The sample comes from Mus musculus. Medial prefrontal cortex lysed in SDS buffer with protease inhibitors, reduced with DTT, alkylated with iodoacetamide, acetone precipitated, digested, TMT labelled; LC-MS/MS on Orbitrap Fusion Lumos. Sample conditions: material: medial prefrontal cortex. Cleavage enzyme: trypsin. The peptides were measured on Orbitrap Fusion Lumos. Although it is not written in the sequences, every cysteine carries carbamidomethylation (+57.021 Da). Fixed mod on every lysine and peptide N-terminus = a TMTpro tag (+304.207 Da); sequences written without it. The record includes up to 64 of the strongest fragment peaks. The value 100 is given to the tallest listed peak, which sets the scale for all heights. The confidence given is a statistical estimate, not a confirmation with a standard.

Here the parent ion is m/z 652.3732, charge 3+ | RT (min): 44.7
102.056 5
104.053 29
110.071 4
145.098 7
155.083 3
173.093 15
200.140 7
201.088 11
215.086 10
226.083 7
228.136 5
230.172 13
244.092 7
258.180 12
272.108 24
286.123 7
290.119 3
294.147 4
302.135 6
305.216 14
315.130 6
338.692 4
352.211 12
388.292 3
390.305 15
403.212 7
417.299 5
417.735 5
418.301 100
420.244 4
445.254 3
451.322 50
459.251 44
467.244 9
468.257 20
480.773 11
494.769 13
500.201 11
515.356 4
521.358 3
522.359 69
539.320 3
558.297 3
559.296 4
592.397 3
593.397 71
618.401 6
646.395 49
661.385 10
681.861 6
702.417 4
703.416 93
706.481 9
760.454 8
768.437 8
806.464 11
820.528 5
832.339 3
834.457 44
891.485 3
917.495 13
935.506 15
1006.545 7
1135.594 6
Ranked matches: {"LPMGMTAENLAAK": 0.99}
Calculated monoisotopic mass: 1954.0877 Da
Precursor mass error: +5.2 ppm
Backbone bonds with an ion: 12 of 12
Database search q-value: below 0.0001
Stretches of unproven order: none
Assigned peaks:
102.056 5 Imm-E
104.053 29 Imm-M
110.071 4 ?
145.098 7 int(TA-CO)
155.083 3 int(TA-H2O)
173.093 15 int(TA)
200.140 7 int(NL-CO)
201.088 11 int(AE)
215.086 10 ?
226.083 7 int(EN-H2O)
228.136 5 int(NL)
230.172 13 ?
244.092 7 int(EN)
258.180 12 ?
272.108 24 int(GMT-H2O)
286.123 7 int(PMG)
290.119 3 int(GMT)
294.147 4 ?
302.135 6 int(TAE)
305.216 14 intact tag
315.130 6 int(AEN)
338.692 4 ?
352.211 12 ?
388.292 3 ?
390.305 15 a1
403.212 7 ?
417.299 5 ?
417.735 5 ?
418.301 100 b1
420.244 4 ?
445.254 3 ?
451.322 50 y1
459.251 44 ?
467.244 9 ?
468.257 20 ?
480.773 11 ?
494.769 13 ?
500.201 11 ?
515.356 4 b2
521.358 3 ?
522.359 69 y2
539.320 3 ?
558.297 3 ?
559.296 4 ?
592.397 3 ?
593.397 71 y3
618.401 6 a3
646.395 49 b3
661.385 10 ?
681.861 6 ?
702.417 4 ?
703.416 93 b4
706.481 9 y4
760.454 8 ?
768.437 8 ?
806.464 11 a5
820.528 5 y5
832.339 3 ?
834.457 44 b5
891.485 3 ?
917.495 13 b6-H2O
935.506 15 b6
1006.545 7 b7
1135.594 6 b8